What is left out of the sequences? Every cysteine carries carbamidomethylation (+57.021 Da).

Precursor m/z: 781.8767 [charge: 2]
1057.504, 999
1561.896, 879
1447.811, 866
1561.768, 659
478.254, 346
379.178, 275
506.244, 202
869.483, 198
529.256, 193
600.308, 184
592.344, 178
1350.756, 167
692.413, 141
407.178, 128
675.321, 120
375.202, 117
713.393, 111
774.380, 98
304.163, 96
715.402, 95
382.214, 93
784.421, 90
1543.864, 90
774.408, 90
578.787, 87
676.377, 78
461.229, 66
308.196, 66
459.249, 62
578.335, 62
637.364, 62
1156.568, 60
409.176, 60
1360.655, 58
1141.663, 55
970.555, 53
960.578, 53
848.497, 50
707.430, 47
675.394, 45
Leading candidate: AMGFVPADVTDFHR
Estimated probability: 90%
Backbone bonds with an ion: 6 of 13; Protein's organism: Caulobacter vibrioides; Measured neutral mass: 1561.739 Da
Marked peaks: 304.163 is int. GFV | 379.178 is a4 | 407.178 is b4 | 459.249 is y3 | 506.244 is b5 | 529.256 is y9²⁺ | 578.787 is y10²⁺ | 675.321 is y5 | 774.380 is y6 | 1057.504 is y9 | 1156.568 is y10 | 1360.655 is y12
Probable co-eluting peptide: LPPNGIVGVIGPNGAGK (2+, m/z 780.45): 308.196 is b3 | 592.344 is b6 | 600.308 is y7 | 713.393 is y8 | 869.483 is y10

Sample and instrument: The sample material stems from Caulobacter vibrioides NA1000. Recorded for this sample: strain: NA1000; material: whole cells. Peptides were produced with trypsin as the protease. Acquisition was done on timsTOF Pro.